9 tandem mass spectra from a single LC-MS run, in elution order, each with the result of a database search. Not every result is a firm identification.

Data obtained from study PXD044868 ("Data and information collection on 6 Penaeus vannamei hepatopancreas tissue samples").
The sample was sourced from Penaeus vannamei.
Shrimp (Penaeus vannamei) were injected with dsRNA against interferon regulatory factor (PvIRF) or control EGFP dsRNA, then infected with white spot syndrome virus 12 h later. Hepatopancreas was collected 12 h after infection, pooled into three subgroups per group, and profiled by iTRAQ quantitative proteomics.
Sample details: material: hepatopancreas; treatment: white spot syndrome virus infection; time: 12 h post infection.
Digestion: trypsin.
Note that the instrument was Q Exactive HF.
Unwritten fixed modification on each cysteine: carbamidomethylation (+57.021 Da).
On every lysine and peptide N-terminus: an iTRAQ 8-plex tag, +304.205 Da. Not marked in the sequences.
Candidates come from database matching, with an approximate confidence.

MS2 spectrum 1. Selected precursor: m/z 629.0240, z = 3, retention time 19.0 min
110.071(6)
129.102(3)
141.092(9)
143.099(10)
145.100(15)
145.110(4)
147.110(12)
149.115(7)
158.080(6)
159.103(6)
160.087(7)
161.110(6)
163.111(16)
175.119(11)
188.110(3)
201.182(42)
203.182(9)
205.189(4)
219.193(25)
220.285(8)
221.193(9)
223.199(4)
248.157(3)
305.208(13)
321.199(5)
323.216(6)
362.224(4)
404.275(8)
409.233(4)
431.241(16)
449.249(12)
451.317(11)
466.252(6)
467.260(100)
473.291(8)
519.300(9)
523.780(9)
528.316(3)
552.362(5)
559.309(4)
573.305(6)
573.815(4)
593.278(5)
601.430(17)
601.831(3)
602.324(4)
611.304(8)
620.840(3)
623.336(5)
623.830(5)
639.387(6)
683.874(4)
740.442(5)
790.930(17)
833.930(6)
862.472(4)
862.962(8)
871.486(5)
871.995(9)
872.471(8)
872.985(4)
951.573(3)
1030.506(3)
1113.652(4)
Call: VDRQEGGVTSTK (high, 90%)
Elemental formula: C65[13C]14H137N23[15N]2O27; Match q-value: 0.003; Source protein: SHSP domain-containing protein (C7M84_019848, A0A3R7NMZ6); Taxon: Penaeus vannamei; Residues whose order the peaks leave open: R3-G7
Labelled peaks: {"305.208": "whole tag", "451.317": "y1", "523.780": "b7(2+)", "519.300": "b2", "404.275": "b1", "573.305": "b8(2+)", "639.387": "y3", "623.336": "precursor-17(3+)", "740.442": "y4", "623.830": "b9(2+)", "552.362": "y2", "683.874": "y10(2+)"}

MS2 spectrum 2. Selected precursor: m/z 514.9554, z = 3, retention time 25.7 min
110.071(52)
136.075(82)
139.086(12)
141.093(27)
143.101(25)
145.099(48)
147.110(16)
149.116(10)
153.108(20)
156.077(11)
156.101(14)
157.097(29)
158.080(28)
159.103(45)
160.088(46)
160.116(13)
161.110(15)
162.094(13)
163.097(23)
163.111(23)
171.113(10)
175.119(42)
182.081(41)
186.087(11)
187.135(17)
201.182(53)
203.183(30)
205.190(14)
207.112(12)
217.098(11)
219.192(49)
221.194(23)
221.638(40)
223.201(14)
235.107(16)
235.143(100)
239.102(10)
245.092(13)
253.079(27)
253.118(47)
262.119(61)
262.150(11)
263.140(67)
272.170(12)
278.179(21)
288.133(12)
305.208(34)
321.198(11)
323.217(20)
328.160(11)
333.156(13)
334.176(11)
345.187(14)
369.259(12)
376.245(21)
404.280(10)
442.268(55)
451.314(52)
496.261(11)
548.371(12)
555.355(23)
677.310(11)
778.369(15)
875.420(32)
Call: HLIPTASAGESR (very high, 99%)
Elemental formula: C59[13C]7H111N20[15N]O21; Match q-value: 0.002; Residues whose order the peaks leave open: A6-E10
Labelled peaks: {"442.268": "b1", "110.071": "Imm-H", "175.119": "y1", "221.638": "b1(2+)", "875.420": "y9", "555.355": "b2", "278.179": "b2(2+)", "778.369": "y8", "262.150": "y2", "677.310": "y7"}

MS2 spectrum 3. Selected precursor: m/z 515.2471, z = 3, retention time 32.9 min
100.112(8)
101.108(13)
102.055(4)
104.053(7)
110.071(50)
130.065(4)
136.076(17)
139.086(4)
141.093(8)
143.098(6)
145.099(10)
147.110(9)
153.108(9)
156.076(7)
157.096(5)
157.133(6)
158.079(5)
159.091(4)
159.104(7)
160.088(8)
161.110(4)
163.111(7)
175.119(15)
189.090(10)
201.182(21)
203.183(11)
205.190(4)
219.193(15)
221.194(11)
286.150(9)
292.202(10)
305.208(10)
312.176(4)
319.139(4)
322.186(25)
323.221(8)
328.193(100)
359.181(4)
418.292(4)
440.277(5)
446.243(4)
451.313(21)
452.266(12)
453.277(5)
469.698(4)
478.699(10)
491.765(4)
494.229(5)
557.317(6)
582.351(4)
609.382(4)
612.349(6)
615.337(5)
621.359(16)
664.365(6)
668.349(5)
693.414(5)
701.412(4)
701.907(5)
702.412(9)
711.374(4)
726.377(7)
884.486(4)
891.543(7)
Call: FSEMNHGDFR (high, 90%)
Elemental formula: C60[13C]7H98N19[15N]O20S; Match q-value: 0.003; Residues whose order the peaks leave open: F1-E3, M4-H6, G7-D8
Labelled peaks: {"110.071": "Imm-H", "322.186": "y2", "175.119": "y1", "104.053": "Imm-M", "668.349": "b3", "494.229": "y4", "102.055": "Imm-E"}

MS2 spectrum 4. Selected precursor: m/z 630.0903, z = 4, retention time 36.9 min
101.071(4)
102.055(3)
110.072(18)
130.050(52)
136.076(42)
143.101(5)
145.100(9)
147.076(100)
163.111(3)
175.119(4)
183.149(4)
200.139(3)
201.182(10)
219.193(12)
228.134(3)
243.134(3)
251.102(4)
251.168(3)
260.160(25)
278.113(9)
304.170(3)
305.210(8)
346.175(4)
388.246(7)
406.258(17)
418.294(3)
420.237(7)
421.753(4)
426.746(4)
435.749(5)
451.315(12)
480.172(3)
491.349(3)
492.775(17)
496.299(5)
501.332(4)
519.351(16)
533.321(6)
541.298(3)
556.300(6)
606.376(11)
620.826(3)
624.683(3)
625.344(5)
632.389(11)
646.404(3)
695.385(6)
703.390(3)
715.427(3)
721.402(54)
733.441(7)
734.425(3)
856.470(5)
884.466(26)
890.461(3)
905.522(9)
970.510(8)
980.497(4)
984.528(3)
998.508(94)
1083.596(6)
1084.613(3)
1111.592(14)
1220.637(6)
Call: DVLIEGTQHPAGEAGLEAIHR (high, 90%)
Elemental formula: C102[13C]7H177N32[15N]O35; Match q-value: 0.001; Source protein: I-connectin (C7M84_016128, A0A423SNX9); Taxon: Penaeus vannamei; Residues whose order the peaks leave open: V2-L3, I4-H9, P10-G15, A18-H20
Labelled peaks: {"721.402": "y6-17", "110.072": "Imm-H", "632.389": "b3", "305.210": "whole tag", "420.237": "b1", "1220.637": "y12", "496.299": "y4", "625.344": "y5", "101.071": "Imm-Q", "175.119": "y1", "102.055": "Imm-E", "304.170": "y5-18(2+)", "890.461": "b15(2+)"}
Apparently also in the isolation window: LDLSHNPIEDK (3+, m/z 630.36): y1 451.315, b2 533.321, b3 646.404, y3 695.385, b4 733.441, y5 905.522

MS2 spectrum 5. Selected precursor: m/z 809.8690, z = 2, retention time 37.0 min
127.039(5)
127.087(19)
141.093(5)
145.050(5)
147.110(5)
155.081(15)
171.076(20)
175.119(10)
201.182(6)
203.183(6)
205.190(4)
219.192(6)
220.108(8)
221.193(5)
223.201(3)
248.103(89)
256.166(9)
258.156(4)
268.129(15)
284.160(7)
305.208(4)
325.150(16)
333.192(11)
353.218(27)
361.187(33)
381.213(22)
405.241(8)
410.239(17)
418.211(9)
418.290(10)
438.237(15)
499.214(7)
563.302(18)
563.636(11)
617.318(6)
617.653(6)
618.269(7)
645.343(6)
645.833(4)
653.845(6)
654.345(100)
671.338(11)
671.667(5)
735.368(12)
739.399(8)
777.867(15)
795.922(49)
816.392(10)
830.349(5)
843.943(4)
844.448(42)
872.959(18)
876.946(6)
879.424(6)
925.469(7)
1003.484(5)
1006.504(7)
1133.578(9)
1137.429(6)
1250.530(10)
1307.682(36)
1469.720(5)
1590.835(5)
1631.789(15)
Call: LCFPDCAEM[+15.9949]R (low, 60%) or another sequence or form (low, 40%)
Labelled peaks: {"777.867": "precursor-64(2+)", "175.119": "y1", "418.290": "b1", "618.269": "y5-64", "830.349": "y7-64", "258.156": "y2-64"}

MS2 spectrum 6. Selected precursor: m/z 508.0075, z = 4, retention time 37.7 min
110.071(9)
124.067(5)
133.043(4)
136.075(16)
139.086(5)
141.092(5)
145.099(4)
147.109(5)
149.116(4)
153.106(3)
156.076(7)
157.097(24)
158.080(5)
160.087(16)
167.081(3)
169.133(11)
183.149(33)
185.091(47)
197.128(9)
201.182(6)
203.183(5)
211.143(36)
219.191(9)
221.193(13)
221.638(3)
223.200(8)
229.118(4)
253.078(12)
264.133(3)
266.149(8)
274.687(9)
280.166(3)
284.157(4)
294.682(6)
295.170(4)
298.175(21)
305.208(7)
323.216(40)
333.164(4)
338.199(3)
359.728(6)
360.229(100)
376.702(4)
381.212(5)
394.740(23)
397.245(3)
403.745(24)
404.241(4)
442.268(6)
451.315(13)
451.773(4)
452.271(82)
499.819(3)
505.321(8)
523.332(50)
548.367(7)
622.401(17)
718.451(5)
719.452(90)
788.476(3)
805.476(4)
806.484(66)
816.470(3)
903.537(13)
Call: HFYFDYSCGPK (high, 90%)
Elemental formula: C81[13C]14H133N21[15N]2O24S; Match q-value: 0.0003; Residues whose order the peaks leave open: F4-G9
Labelled peaks: {"136.075": "Imm-Y", "451.315": "y1", "110.071": "Imm-H", "274.687": "y2(2+)", "305.208": "whole tag", "548.367": "y2", "442.268": "b1", "294.682": "y3-17(2+)", "295.170": "b2(2+)", "376.702": "b3(2+)", "133.043": "Imm-C(cam)", "221.638": "b1(2+)"}

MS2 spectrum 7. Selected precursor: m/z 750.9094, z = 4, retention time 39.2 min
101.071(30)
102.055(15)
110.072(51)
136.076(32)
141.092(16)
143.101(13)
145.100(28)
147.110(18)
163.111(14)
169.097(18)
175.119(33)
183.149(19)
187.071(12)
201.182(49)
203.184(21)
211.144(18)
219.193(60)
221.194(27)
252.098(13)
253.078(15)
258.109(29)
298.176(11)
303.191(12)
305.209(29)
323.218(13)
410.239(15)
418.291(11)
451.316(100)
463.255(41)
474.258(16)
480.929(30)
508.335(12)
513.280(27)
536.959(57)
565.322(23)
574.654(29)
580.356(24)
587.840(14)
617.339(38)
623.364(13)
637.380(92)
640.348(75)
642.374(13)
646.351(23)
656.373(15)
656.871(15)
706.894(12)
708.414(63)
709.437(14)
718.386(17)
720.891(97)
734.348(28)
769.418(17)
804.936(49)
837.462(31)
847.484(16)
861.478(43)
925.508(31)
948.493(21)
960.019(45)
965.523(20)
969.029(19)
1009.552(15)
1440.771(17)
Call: RLEAELASHEPAIQSVQEAGEK (very high, 98%)
Elemental formula: C115[13C]14H214N36[15N]2O43; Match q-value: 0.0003; Source protein: Spectrin alpha chain (C7M84_018870, A0A3R7LUE4); Taxon: Penaeus vannamei; Residues whose order the peaks leave open: R1-S8
Labelled peaks: {"451.316": "y1", "720.891": "b10(2+)", "637.380": "y3", "640.348": "y9(2+)", "708.414": "y4", "536.959": "b12(3+)", "110.072": "Imm-H", "804.936": "b12(2+)", "960.019": "b15-18(2+)", "861.478": "b13(2+)", "617.339": "b14(3+)", "925.508": "b14(2+)", "837.462": "y5", "480.929": "b10(3+)", "101.071": "Imm-Q", "258.109": "internal QE", "574.654": "b13(3+)", "513.280": "b11(3+)", "580.356": "y2", "646.351": "b15(3+)", "948.493": "y6-17", "965.523": "y6", "969.029": "b15(2+)", "169.097": "internal PA", "1440.771": "b10", "769.418": "b11(2+)", "474.258": "y6-18(2+)", "1009.552": "b16-18(2+)", "656.871": "b9(2+)+i", "656.373": "b9(2+)", "102.055": "Imm-E", "410.239": "internal PAIQ", "587.840": "b8(2+)", "187.071": "internal GE"}

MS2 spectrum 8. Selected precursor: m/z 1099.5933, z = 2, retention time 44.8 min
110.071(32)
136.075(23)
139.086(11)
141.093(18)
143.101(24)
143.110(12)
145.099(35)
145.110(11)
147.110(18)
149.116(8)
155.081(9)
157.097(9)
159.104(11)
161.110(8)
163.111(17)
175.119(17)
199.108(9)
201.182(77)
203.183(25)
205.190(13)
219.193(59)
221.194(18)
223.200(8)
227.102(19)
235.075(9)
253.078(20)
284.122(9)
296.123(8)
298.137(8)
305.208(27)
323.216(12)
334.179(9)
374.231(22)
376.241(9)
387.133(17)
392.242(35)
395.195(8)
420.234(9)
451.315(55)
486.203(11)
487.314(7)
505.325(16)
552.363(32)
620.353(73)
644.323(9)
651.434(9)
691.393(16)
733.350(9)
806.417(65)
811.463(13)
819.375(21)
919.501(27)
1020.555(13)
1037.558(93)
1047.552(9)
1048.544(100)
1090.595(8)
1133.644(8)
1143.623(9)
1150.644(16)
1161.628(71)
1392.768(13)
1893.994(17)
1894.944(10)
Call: SLDADLEIPECVTK (very high, 99%)
Elemental formula: C81[13C]14H160N22[15N]2O32S; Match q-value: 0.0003; Source protein: C2H2-type domain-containing protein (C7M84_025457, A0A423TY54); Taxon: Penaeus vannamei; Residues whose order the peaks leave open: P9-E10
Labelled peaks: {"1048.544": "b7", "1037.558": "y6", "620.353": "b3", "1161.628": "b8", "806.417": "b5", "451.315": "y1", "392.242": "b1", "552.363": "y2", "919.501": "b6", "227.102": "internal PE", "387.133": "internal PEC", "505.325": "b2", "691.393": "b4", "1150.644": "y7", "1020.555": "a7", "811.463": "y4", "1392.768": "y9", "486.203": "internal PECV", "199.108": "internal PE-28", "651.434": "y3", "1143.623": "b8-18", "1090.595": "precursor-18(2+)", "487.314": "b2-18"}

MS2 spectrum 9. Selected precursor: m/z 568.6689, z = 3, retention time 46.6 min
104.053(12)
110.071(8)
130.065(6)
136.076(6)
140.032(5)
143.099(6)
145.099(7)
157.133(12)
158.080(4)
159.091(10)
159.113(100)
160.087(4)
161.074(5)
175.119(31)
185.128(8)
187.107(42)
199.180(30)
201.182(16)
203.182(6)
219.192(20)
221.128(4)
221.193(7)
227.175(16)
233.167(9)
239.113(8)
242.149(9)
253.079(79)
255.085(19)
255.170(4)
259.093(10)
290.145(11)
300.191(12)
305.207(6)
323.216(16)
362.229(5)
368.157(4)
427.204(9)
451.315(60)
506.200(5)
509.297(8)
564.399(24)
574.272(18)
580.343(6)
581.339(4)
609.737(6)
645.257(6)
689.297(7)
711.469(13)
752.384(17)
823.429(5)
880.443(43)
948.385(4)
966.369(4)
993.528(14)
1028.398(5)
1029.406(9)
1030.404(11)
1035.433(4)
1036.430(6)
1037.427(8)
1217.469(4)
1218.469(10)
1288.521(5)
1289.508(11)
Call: GFAGDAGLFIK (very high, 99%)
Elemental formula: C66[13C]14H126N18[15N]2O20; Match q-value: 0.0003; Residues whose order the peaks leave open: G4-D5
Labelled peaks: {"451.315": "y1", "880.443": "b7", "564.399": "y2", "752.384": "b5", "993.528": "b8", "711.469": "y3", "242.149": "internal AGL", "509.297": "b2", "580.343": "b3", "362.229": "b1", "823.429": "b6"}